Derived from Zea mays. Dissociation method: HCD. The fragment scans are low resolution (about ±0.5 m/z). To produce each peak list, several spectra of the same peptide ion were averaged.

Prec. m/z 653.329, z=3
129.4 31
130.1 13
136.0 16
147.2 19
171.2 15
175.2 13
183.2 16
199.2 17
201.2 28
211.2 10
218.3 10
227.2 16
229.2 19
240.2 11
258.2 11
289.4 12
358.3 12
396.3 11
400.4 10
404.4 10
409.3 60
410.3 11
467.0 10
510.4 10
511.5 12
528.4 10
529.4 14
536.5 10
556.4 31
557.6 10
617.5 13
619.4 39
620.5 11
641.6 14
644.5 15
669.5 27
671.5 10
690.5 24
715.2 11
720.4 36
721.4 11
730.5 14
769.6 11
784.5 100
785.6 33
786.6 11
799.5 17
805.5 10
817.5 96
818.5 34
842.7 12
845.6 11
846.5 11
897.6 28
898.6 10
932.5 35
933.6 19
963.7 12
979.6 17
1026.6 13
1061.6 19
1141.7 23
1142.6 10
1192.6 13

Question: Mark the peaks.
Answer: 147.2 y1, 201.2 y2-NH3, 218.3 y2, 258.2 b2, 289.4 y3, 358.3 a3, 404.4 y4, 409.3 y8 2+, 467.0 y9 2+, 528.4 a5, 556.4 b5, 557.6 b5 isotope, 619.4 y6, 620.5 y6 isotope, 669.5 b6, 720.4 y7, 721.4 y7 isotope, 784.5 b7, 785.6 b7 isotope, 817.5 y8, 818.5 y8 isotope, 897.6 b8, 898.6 b8 isotope, 932.5 y9, 933.6 y9 isotope, 1026.6 b9, 1061.6 y10, 1141.7 b10, 1142.6 b10 isotope

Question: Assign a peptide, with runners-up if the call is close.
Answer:
- KEQGLIDIEDPTSQDAAK [0.99]

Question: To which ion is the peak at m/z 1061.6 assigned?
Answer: m/z 1061.6 is y10: the last 10 residues (EDPTSQDAAK), charge 1+.